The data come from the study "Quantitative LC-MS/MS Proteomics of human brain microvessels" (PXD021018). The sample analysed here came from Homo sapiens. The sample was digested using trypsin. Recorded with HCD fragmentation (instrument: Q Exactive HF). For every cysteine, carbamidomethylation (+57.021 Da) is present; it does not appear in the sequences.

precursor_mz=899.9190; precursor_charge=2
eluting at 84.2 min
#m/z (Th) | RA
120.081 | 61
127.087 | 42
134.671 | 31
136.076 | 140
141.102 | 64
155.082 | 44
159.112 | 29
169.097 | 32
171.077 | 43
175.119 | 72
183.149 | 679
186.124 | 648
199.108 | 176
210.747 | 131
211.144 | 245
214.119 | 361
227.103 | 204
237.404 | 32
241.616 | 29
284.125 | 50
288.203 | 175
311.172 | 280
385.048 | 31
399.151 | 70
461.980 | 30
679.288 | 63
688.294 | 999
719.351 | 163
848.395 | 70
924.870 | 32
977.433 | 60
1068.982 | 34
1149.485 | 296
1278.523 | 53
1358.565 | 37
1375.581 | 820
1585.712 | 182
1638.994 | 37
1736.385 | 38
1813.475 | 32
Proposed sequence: NVPIPEGDEEGNMELR
ID confidence: confident
Next best: none close
Modifications: none; Molecular formula: C74H119N21O29S; Monoisotopic mass: 1797.8203 Da; Mass error: +1.7 ppm; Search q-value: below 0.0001; Species: Homo sapiens; Specificity: one end was not made by the enzyme; Order taken from the database: N1-V2, G7-D8, G11-E14
Peak annotations:
y1: 175.119
PI-CO internal: 183.149
a2: 186.124
PE-CO internal: 199.108
PI internal: 211.144
b2: 214.119
PE internal: 227.103
PEG internal: 284.125
y2: 288.203
b3: 311.172
PEGD internal: 399.151
y12-H2O++: 679.288
y12++: 688.294
y6: 719.351
y7: 848.395
y8: 977.433
y10: 1149.485
y11: 1278.523
y12-NH3: 1358.565
y12: 1375.581
y14: 1585.712